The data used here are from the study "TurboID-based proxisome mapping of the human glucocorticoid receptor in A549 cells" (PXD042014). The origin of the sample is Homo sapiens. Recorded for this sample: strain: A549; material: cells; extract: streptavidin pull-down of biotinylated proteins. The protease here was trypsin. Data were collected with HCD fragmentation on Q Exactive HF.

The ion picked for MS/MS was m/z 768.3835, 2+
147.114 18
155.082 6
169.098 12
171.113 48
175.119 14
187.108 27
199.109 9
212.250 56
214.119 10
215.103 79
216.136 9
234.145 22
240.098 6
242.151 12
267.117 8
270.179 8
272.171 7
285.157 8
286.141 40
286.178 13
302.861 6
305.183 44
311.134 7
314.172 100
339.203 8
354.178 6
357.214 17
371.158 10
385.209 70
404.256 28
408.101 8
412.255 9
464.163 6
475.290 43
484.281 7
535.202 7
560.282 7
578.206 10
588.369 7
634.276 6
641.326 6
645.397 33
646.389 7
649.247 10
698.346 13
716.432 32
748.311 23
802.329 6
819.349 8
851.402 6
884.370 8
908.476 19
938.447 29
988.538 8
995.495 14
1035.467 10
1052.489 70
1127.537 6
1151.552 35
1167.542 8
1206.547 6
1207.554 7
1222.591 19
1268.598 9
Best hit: VDVAVNC[Cysteinyl]AGIAVASK
Probability correct: 90%
PTMs: cysteinylation on C7
Theoretical neutral mass: 1534.7483 Da
Precursor error: +2.7 ppm
Backbone bonds with an ion: 13 of 14
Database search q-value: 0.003
Neutral mass: 1534.752 Da
Order not shown by the fragments: V1-D2
Assigned peaks: 314.172 is b3, 215.103 is b2, 1052.489 is y10, 385.209 is b4, 171.113 is internal VA, 305.183 is y3, 475.290 is y5, 286.141 is internal DVA, 1151.552 is y11, 645.397 is y7, 716.432 is y8, 938.447 is y9, 404.256 is y4, 187.108 is a2, 234.145 is y2, 1222.591 is y12, 147.114 is y1, 357.214 is a4, 286.178 is a3, 242.151 is internal AGI, 214.119 is internal VN, 1035.467 is y10-NH3, 216.136 is y2-H2O, 408.101 is internal NC[Cysteinyl]A, 285.157 is internal AVN, 484.281 is b5, 588.369 is y6, 464.163 is internal C[Cysteinyl]AGI, 802.329 is b7-H2O